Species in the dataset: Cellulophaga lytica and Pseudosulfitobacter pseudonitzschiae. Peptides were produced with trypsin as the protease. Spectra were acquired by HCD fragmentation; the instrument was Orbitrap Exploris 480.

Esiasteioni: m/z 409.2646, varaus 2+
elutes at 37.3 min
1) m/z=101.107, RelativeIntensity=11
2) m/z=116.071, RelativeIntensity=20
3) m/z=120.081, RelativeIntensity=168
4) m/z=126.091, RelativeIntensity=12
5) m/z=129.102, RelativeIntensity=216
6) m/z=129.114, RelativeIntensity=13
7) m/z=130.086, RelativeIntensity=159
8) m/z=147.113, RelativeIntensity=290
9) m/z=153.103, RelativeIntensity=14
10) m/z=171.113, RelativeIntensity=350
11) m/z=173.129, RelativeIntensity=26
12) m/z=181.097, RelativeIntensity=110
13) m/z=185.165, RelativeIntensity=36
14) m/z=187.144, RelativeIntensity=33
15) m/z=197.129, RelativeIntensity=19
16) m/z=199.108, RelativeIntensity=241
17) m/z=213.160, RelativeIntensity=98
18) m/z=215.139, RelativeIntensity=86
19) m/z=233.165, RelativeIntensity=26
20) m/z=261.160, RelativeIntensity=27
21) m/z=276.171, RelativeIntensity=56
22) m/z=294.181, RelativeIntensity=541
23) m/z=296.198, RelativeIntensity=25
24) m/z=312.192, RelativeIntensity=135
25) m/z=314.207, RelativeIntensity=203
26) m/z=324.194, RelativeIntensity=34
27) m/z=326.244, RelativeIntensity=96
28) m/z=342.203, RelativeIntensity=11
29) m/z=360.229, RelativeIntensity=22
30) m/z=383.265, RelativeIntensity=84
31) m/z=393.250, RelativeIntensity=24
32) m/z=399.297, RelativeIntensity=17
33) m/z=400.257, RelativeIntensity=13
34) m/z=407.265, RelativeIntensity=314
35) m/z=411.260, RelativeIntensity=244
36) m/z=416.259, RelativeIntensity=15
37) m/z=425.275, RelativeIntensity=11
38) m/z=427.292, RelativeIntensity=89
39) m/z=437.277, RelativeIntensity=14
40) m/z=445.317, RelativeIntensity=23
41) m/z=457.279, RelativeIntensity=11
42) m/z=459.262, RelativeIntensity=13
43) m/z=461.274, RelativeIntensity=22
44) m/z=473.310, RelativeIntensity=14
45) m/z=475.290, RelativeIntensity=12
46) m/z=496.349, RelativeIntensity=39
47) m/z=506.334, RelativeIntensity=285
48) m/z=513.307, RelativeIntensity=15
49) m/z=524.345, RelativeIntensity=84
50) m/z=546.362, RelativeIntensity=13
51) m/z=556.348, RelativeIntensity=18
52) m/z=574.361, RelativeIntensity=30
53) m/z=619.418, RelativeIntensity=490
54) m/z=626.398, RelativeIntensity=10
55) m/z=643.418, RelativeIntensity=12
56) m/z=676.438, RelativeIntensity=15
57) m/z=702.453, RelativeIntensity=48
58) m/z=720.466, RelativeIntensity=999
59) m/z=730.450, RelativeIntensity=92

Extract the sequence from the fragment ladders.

The precursor at m/z 409.2646 with charge 2+ has a neutral mass of 816.515 Da.

y ions in order from the C-terminus, measured from water plus a proton (19.018):
y1 147.113: +128.095 = K
y2 294.181: +147.068 = F
y3 407.265: +113.084 = L/I
y4 506.334: +99.069 = V
y5 619.418: +113.084 = L/I
y6 720.466: +101.048 = T
Interval from the last y ion to the full peptide (MH+): 97.06 = P

For the b series, read from the N-terminus and start from a proton (1.007):
b2 199.108: +198.101 = possibly P + T
b3 312.192: +113.084 = L/I
b4 411.260: +99.068 = V
b5 524.345: +113.085 = L/I
Mass difference, last b ion to MH+ minus H2O: 275.17 = possibly F + K

Peptide matched to the spectrum: PTLVLFK, computed mass 816.511 Da. Caveat: nothing in these steps tells L from I.

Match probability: 99%
Ion assignments: [(720.466, "y6"), (294.181, "y2"), (619.418, "y5"), (171.113, "a2"), (407.265, "y3"), (147.113, "y1"), (506.334, "y4"), (411.260, "b4"), (199.108, "b2"), (129.102, "y1-H2O"), (314.207, "TLV internal"), (120.081, "imm F"), (130.086, "y1-NH3"), (312.192, "b3"), (181.097, "b2-H2O"), (213.160, "LV internal"), (326.244, "LVL internal"), (427.292, "TLVL internal"), (215.139, "TL internal"), (383.265, "a4"), (524.345, "b5"), (276.171, "y2-H2O"), (702.453, "y6-H2O"), (496.349, "a5"), (185.165, "LV-CO internal"), (187.144, "TL-CO internal"), (261.160, "LF internal"), (233.165, "LF-CO internal"), (296.198, "TLV-H2O internal"), (393.250, "b4-H2O"), (360.229, "VLF internal"), (197.129, "TL-H2O internal"), (473.310, "LVLF internal"), (400.257, "p-H2O++"), (101.107, "imm K")]